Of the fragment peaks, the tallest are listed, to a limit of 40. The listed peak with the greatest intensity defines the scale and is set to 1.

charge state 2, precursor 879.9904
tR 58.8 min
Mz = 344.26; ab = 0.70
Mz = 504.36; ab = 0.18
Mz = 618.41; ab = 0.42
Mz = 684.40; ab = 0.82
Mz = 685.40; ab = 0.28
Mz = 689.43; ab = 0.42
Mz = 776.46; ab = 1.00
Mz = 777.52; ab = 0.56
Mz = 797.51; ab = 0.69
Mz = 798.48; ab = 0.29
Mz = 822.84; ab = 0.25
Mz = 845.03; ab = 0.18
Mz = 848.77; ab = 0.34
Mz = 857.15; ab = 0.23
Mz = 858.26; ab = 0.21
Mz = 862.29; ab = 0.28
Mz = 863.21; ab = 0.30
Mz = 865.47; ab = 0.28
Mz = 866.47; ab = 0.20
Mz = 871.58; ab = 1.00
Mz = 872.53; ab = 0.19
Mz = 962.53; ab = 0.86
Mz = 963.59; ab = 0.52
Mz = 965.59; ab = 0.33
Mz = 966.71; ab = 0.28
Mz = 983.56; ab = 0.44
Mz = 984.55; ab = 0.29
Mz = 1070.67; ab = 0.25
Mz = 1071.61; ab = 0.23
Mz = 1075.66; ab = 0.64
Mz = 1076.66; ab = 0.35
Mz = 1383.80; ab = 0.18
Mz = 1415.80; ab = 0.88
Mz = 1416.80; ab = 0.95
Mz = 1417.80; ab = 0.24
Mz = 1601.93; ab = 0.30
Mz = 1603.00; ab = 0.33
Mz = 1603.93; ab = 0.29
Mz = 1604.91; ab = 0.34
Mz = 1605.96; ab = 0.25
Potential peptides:
1) [+229.1629]-NPNELSVSANQK[+229.1629] 0.99
Formula: C69[13C]8H129N19[15N]2O25; Monoisotopic mass: 1757.9678 Da; Bond coverage: 8 of 11; From protein: Dynamin-binding protein (DNMBP, Q6XZF7); Taxon: Homo sapiens; Neutral mass: 1757.966 Da; Stretches of unproven order: P2-E4, S6-V7
Peak identities: b1 = 344.26, y2 = 504.36, y3 = 618.41, b4 = 684.40, b4 M+1 = 685.40, y4 = 689.43, y5 = 776.46, y5 M+1 = 777.52, b5 = 797.51, b5 M+1 = 798.48, y7 = 962.53, y7 M+1 = 963.59, b7-H2O = 965.59, b7 = 983.56, b7 M+1 = 984.55, b8 = 1070.67, y8 = 1075.66, y8 M+1 = 1076.66, b11 = 1383.80, y11 = 1415.80, y11 M+1 = 1416.80

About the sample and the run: Sample origin: Homo sapiens. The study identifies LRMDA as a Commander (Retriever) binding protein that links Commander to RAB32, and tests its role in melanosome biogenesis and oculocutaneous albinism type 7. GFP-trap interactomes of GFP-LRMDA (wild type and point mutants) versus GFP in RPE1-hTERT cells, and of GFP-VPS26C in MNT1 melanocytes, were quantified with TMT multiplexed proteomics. The sample: material: GFP-trap pulldown from cultured cells; treatment: GFP-trap pull-down; method: TMT 10plex, high-pH fractionated, SPS-MS3, Proteome Discoverer result file. The proteins underwent trypsin digestion. The data were collected using CID fragmentation. MS2 resolution: low (0.5 m/z tolerance).